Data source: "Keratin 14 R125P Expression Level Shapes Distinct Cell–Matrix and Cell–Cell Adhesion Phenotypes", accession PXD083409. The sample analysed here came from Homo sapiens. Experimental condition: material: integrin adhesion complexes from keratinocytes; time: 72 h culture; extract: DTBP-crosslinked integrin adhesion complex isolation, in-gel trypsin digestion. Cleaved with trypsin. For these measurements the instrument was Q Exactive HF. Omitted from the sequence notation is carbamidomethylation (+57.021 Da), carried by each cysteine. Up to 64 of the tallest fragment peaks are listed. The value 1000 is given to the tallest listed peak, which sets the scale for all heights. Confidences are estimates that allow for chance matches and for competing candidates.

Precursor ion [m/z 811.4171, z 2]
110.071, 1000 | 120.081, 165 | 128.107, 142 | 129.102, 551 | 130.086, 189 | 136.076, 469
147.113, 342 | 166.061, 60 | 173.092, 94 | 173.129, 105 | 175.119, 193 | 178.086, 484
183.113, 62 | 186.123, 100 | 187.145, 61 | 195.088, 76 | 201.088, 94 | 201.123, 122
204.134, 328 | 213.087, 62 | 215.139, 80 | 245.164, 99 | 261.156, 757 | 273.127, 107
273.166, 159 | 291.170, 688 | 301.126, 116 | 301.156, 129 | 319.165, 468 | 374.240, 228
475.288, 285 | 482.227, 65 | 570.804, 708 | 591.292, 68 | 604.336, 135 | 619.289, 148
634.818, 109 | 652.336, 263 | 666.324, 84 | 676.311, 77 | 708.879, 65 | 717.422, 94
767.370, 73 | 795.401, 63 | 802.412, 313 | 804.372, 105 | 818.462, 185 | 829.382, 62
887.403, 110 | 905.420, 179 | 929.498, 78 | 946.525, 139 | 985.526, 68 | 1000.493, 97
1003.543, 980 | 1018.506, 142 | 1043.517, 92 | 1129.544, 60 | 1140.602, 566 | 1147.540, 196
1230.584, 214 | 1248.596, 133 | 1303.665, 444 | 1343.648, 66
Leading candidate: [Acetyl]-YLYHGQTLETLGGK
How sure: fair
Neutral mass: 1620.820 Da
Identified fragments:
147.11 y1
204.13 y2
261.16 y3
374.24 y4
475.29 y5
604.34 y6
717.42 y7
818.46 y8
946.53 y9
1003.54 y10
1140.60 y11
570.80 y11^2+
1303.67 y12
652.34 y12^2+
708.88 y13^2+
319.17 b2
482.23 b3
619.29 b4
676.31 b5
804.37 b6
905.42 b7
1018.51 b8
1147.54 b9
1248.60 b10
129.10 y1-H2O
130.09 y1-NH3
186.12 y2-H2O
929.50 y9-NH3
985.53 y10-H2O
301.16 b2-H2O
887.40 b7-H2O
1000.49 b8-H2O
1129.54 b9-H2O
1230.58 b10-H2O
178.09 a1
291.17 a2
591.29 a4
802.41 prec-H2O^2+
187.15 TL-CO internal
195.09 HG internal
215.14 TL internal
110.07 Imm-H
136.08 Imm-Y